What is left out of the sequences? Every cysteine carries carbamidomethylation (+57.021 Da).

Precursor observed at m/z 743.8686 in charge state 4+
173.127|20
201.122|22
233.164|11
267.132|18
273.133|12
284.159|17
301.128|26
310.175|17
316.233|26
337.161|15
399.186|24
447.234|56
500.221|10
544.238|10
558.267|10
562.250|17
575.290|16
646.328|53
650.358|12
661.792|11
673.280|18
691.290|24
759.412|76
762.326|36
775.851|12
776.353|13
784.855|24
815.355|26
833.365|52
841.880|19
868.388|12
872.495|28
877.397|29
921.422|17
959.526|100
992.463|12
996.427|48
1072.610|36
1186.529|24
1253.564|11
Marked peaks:
310.175,y2 +YK
447.234,y3 +H
575.290,y4 +Q
646.328,y5 +A
759.412,y6 +I
872.495,y7 +I
959.526,y8 +S
1072.610,y9 +I
284.159,b2 +(+26.02)-EK
399.186,b3 +D
562.250,b4 +Y
691.290,b5 +E
762.326,b6 +A
833.365,b7 +A
996.427,b8 +Y
1253.564,b10 +KE
784.855,b13²⁺ +SLD
841.880,b14²⁺ +N
877.397,b15²⁺ +A
558.267,y4-NH3
267.132,b2-NH3
544.238,b4-H2O
673.280,b5-H2O
815.355,b7-H2O
661.792,b11-H2O²⁺
775.851,b13-H2O²⁺
868.388,b15-H2O²⁺
173.127,internal SL-CO
201.122,internal SL
273.133,internal HY-CO
301.128,internal HY
337.161,internal AQH
500.221,internal AQHY
776.353,b13-H2O²⁺ isotope
Top candidate: (+26.02)-EKDYEAAYKESLDNAFISIIAQHYK
Confidence in the match: 0.90
Next best: none
Modifications: an acetaldehyde adduct on the N-terminus; Monoisotopic mass: 2971.4604 Da; Precursor mass error: -5.1 ppm; Matched intensity: 90%; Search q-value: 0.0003; Species: Flavobacterium johnsoniae; Precursor neutral mass: 2971.445 Da; Order not shown by the fragments: E1-K2, K9-E10, S11-D13, Y24-K25

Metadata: The sample derives from Flavobacterium johnsoniae UW101. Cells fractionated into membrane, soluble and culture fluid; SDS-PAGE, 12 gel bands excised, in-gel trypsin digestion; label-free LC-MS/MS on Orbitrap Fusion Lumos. Experimental condition: strain: UW101; material: soluble fraction; extract: SDS-PAGE gel bands, trypsin digest. The enzyme used for digestion was trypsin. Acquired on Orbitrap Fusion Lumos.